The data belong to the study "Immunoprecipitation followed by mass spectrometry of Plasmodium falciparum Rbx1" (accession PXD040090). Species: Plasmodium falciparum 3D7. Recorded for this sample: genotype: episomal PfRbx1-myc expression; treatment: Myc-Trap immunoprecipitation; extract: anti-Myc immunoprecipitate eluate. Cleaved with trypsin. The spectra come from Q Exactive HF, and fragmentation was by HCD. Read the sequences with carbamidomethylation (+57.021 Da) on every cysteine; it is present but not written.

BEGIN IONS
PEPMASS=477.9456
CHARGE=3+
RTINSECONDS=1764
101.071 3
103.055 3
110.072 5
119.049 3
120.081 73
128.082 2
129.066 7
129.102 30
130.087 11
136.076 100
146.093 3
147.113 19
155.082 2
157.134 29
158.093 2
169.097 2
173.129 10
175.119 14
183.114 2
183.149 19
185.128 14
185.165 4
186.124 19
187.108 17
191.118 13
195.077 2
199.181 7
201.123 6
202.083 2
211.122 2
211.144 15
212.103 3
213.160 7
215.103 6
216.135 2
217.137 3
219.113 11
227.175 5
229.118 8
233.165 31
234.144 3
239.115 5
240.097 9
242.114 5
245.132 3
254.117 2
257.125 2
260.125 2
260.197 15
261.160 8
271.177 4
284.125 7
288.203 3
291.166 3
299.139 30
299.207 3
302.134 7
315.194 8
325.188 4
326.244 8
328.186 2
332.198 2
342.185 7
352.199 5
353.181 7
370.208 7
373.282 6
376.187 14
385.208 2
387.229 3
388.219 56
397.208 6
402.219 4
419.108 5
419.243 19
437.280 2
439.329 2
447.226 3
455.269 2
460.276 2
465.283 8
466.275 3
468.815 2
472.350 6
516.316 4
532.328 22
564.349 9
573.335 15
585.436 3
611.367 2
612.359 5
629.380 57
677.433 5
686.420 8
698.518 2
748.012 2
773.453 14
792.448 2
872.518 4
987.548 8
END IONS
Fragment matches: F immonium (120.08); y1-H2O (129.10); y1-NH3 (130.09); y1 (147.11); a2 (157.13); b2 (185.13); y2-H2O (216.14); y2 (234.14); internal PGS (242.11); internal DVS-H2O (284.13); y3 (291.17); internal IGK (299.21); internal DVS (302.13); internal IDV (328.19); b3 (332.20); y4-H2O (370.21); internal FID (376.19); y8++ (387.23); y4 (388.22); internal AFID (447.23); y5 (516.32); y6 (573.34); y7 (686.42); y8 (773.45); y9 (872.52); y10 (987.55)
Leading candidate: LAFIDVSIGKPGSK
Match confidence: secure
Molecular formula: C66H110N16O19; Precursor mass error: +1.2 ppm; Intensity explained: 35%; Backbone bonds with an ion: 12 of 13; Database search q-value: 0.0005; Source protein: Erythrocyte membrane-associated antigen (PF3D7_0703500, Q8IC35); Residues: 2053-2066; Precursor neutral mass: 1430.815 Da; Order not shown by the fragments: L1-A2